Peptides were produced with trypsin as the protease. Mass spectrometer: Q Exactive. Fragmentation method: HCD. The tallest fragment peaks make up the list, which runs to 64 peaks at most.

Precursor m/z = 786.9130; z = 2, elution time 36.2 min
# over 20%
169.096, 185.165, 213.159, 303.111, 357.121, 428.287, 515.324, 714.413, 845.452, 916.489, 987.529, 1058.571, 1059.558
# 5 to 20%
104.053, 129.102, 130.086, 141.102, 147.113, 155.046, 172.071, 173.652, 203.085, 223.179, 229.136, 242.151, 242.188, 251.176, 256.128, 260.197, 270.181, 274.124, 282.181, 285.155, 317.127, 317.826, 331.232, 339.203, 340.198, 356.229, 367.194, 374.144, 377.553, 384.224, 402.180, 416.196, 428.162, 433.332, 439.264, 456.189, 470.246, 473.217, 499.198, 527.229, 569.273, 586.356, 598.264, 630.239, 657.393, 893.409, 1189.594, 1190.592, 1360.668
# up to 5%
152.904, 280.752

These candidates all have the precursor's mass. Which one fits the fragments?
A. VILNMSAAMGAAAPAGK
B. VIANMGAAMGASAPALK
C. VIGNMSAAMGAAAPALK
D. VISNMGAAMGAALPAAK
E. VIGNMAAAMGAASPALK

E, i.e. VIGNMAAAMGAASPALK.

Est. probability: 99%
Peak identities: 104.053 immonium M, 129.102 y1-18, 130.086 y1-17, 141.102 int(PA-28), 147.113 y1, 169.096 int(PA), 172.071 int(GN), 185.165 a2, 203.085 int(MA), 213.159 b2, 242.188 a3, 256.128 int(ASP), 260.197 y2, 270.181 b3, 274.124 int(MAA), 282.181 int(PAL), 285.155 int(IGN), 303.111 int(GNM), 317.127 int(NMA), 331.232 y3, 356.229 a4, 367.194 b4-17, 384.224 b4, 416.196 int(IGNM), 428.287 y4, 515.324 y5, 569.273 b6-17, 586.356 y6, 657.393 y7, 714.413 y8, 845.452 y9, 916.489 y10, 987.529 y11, 1058.571 y12, 1189.594 y13, 1190.592 y13 iso1, 1360.668 y15